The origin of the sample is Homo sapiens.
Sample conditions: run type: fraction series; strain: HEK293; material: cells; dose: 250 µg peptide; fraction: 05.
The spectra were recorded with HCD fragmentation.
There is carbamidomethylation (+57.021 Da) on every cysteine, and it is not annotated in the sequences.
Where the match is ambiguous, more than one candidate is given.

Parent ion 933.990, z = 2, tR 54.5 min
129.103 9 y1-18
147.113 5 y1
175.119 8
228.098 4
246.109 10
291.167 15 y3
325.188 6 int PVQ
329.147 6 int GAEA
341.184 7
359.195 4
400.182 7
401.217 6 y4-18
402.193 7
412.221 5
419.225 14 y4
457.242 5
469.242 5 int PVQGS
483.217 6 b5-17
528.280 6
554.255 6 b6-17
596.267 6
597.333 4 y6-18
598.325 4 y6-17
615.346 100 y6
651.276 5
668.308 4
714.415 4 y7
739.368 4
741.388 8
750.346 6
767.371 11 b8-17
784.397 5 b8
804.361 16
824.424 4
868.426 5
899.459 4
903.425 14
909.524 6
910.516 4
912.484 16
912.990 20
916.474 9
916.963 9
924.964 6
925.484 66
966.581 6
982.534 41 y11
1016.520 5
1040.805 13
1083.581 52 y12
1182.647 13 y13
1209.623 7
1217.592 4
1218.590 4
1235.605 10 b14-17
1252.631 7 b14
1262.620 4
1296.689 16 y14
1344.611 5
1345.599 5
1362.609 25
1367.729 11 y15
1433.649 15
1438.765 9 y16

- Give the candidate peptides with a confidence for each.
  1) [Carbamyl]-KGAEAANVTGPGGVPVQGSK (confidence 99%)

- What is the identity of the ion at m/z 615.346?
  The identity of the m/z 615.346 peak is y6: the last 6 residues (PVQGSK), charge 1+.

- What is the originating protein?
  Y-box-binding protein 1 (YBX1, P67809), residues 118 to 137.

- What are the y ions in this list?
  y1, y3, y4, y6, y7, y11, y12, y13, y14, y15 and y16.

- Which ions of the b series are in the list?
  b8 and b14.